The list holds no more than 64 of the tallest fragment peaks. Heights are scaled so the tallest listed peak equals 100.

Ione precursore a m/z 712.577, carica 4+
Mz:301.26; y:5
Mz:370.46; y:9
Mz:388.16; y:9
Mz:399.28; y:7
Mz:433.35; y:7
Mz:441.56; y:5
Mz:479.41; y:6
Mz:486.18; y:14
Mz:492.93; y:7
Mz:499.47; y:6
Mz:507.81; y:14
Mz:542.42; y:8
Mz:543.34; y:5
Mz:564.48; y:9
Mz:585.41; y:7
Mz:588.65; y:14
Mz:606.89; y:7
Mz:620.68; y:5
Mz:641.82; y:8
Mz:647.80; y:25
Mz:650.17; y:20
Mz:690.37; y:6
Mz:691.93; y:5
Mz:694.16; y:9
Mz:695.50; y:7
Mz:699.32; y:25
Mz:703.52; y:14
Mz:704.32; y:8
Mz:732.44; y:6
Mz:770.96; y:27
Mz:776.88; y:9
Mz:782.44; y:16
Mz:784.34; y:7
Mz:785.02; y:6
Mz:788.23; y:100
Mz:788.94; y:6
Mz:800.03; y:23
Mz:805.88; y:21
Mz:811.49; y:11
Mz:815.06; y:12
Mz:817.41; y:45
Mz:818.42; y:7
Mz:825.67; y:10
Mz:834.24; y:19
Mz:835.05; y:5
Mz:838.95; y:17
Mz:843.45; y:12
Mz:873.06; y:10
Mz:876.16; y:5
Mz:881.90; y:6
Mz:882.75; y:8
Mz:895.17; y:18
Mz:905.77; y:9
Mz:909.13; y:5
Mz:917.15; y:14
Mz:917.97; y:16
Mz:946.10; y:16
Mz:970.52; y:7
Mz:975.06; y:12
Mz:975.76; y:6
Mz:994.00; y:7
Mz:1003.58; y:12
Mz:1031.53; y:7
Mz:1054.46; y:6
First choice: FGEVSPQPGALPHVGM[Oxidation]AAAGGGGSNVSS[Phospho]GR (likely, 70%); alternatively FGEVSPQPGALPHVGM[Oxidation]AAAGGGGSNVS[Phospho]SGR (long shot, 25%)
Same sequence; the site is what is uncertain.
Observed mass: 2846.279 Da
Fragment annotation (best match): 388.16 = y4-98 | 399.28 = y3 | 433.35 = b4 | 479.41 = y10^2+ | 486.18 = y4 | 507.81 = y11^2+ | 585.41 = y5 | 699.32 = y6 | 776.88 = y25^3+ | 805.88 = y26^3+ | 834.24 = y18^2+ or y19-98^2+ | 838.95 = y27^3+ | 843.45 = y8 | 873.06 = b18-18^2+ | 946.10 = b20^2+ | 970.52 = b10 | 1031.53 = b23^2+

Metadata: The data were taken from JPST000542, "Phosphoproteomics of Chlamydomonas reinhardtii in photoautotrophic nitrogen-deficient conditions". The sample: organism: Chlamydomonas reinhardtii; material: cells; genotype: tar1-1 mutant; medium: photoautotrophic, nitrogen-deficient, air with 5% CO2. Peptides were generated by digestion with trypsin. Mass spectrometer used: LTQ Orbitrap. Expect fragment mass errors of up to 0.5 m/z.